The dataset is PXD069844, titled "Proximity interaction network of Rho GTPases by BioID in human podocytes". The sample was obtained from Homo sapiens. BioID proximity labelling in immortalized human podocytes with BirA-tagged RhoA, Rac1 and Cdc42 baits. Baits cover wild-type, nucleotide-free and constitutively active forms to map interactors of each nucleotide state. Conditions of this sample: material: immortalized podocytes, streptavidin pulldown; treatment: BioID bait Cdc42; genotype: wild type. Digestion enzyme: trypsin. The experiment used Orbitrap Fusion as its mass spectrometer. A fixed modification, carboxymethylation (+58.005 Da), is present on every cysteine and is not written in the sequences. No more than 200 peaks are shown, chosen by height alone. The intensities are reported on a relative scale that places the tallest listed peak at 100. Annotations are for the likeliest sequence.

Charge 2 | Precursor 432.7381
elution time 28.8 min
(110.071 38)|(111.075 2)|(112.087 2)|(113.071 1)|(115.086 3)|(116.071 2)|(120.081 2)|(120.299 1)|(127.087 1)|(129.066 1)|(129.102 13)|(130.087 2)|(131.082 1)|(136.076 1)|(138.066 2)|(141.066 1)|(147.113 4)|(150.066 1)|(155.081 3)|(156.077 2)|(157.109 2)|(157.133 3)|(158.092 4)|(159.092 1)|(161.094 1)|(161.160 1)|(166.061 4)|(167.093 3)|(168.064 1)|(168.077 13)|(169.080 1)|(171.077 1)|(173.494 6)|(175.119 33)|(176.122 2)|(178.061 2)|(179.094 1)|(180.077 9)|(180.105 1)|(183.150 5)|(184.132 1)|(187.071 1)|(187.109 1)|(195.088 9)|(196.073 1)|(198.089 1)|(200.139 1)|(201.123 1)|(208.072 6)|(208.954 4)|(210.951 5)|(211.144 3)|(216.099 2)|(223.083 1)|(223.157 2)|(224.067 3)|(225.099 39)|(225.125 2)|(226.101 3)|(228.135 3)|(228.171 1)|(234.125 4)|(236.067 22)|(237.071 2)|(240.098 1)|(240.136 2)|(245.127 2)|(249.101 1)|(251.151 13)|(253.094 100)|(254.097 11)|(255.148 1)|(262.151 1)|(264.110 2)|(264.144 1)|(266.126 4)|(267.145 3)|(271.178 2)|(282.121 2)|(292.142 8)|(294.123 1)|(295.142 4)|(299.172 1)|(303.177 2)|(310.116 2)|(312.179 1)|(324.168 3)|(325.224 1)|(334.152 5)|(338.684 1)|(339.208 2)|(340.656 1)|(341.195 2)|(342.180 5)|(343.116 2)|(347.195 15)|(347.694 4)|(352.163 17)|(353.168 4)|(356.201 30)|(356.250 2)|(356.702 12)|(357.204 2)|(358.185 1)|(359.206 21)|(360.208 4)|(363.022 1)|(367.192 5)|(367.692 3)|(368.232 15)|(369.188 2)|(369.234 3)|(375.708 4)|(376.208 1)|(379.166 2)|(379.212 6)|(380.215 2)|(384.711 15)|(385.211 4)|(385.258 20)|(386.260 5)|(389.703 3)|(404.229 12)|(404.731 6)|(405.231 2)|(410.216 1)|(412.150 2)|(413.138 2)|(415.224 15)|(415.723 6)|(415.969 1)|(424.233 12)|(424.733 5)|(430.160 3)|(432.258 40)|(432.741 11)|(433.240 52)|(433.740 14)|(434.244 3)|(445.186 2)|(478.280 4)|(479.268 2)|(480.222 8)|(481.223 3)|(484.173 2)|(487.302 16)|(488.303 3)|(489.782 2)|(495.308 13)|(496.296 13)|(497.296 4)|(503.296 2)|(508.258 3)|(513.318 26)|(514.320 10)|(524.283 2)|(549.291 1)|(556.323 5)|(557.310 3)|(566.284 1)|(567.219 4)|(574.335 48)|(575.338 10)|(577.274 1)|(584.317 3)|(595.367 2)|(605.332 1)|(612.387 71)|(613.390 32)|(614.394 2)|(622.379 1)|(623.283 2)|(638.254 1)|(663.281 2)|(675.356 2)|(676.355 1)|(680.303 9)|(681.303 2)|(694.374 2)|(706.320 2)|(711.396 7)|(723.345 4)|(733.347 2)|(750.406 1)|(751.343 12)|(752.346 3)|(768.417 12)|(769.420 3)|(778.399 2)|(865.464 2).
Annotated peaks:
ion	m/z
imm(H)	110.071
imm(H) 13C	111.075
imm(R-NH3)	112.087
a1+	138.066
y1-H2O+	157.109
y1-NH3+	158.092
b1+	166.061
y1+	175.119
y1+ 13C	176.122
PI-CO internal	183.150
SV internal	187.109
VQ-CO internal	200.139
PI internal	211.144
a2+	225.099
a2+ 13C	226.101
VQ internal	228.135
b2+	253.094
b2+ 13C	254.097
y2-NH3+	271.178
a3+	324.168
b3-H2O+	334.152
b3+	352.163
b3+ 13C	353.168
y3-NH3+	368.232
y3-NH3+ 13C	369.234
y3+	385.258
y3+ 13C	386.260
precursor++	432.741
b4+	480.222
b4+ 13C	481.223
y4-H2O+	495.308
y4-NH3+	496.296
y4-NH3+ 13C	497.296
y4+	513.318
y4+ 13C	514.320
b5+	577.274
y5+	612.387
y5+ 13C	613.390
y5+ 13C2	614.394
Best hit: (+27.99)-HSVQPIR [60%]; or HS(+27.99)VPQIR [5%]; or (+27.99)-HSVPQIR [5%]
Measured neutral mass: 863.462 Da